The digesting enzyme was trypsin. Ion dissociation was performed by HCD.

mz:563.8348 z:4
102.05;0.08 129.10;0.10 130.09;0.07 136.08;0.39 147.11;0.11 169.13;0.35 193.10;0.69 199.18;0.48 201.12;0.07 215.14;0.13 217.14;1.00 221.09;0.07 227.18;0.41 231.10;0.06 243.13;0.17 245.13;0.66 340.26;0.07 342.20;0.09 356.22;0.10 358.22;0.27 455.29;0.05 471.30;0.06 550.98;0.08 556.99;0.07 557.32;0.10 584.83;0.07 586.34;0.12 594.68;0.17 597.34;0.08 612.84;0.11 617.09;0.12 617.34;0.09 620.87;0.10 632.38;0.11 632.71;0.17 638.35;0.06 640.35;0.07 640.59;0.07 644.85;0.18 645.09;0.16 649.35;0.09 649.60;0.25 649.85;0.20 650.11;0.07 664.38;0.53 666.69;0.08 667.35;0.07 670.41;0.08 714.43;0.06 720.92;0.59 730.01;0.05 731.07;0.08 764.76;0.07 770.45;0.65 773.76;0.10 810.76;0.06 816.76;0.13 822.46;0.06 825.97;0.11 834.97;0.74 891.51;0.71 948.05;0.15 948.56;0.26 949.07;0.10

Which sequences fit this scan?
{"LMLLLEVISGERLAKPERGK": 0.99}

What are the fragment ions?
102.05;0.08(imm. E) 129.10;0.10(y1-H2O) 130.09;0.07(y1-NH3) 136.08;0.39(unassigned) 147.11;0.11(y1) 169.13;0.35(unassigned) 193.10;0.69(unassigned) 199.18;0.48(LL-CO internal) 201.12;0.07(IS internal) 215.14;0.13(LE-CO internal) 217.14;1.00(a2) 221.09;0.07(unassigned) 227.18;0.41(LL internal) 231.10;0.06(unassigned) 243.13;0.17(LE internal) 245.13;0.66(b2) 340.26;0.07(LLL internal) 342.20;0.09(LEV internal) 356.22;0.10(LLE internal) 358.22;0.27(b3) 455.29;0.05(LLEV internal) 471.30;0.06(b4) 550.98;0.08(unassigned) 556.99;0.07(y15+++) 557.32;0.10(y15+++ 13C) 584.83;0.07(unassigned) 586.34;0.12(y5) 594.68;0.17(y16+++) 597.34;0.08(unassigned) 612.84;0.11(unassigned) 617.09;0.12(unassigned) 617.34;0.09(unassigned) 620.87;0.10(y11++) 632.38;0.11(y17+++) 632.71;0.17(y17+++ 13C) 638.35;0.06(unassigned) 640.35;0.07(unassigned) 640.59;0.07(unassigned) 644.85;0.18(unassigned) 645.09;0.16(unassigned) 649.35;0.09(unassigned) 649.60;0.25(unassigned) 649.85;0.20(unassigned) 650.11;0.07(unassigned) 664.38;0.53(y12++) 666.69;0.08(unassigned) 667.35;0.07(unassigned) 670.41;0.08(unassigned) 714.43;0.06(y6) 720.92;0.59(y13++) 730.01;0.05(unassigned) 731.07;0.08(unassigned) 764.76;0.07(unassigned) 770.45;0.65(y14++) 773.76;0.10(unassigned) 810.76;0.06(unassigned) 816.76;0.13(unassigned) 822.46;0.06(unassigned) 825.97;0.11(y15-H2O++) 834.97;0.74(y15++) 891.51;0.71(y16++) 948.05;0.15(y17++) 948.56;0.26(y17++ 13C) 949.07;0.10(unassigned)

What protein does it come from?
Alpha-actinin-1 (ACTN1, P12814), residues 65 to 84.

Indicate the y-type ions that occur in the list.
y1, y5, y6, y11, y12, y13, y14, y15, y16 and y17.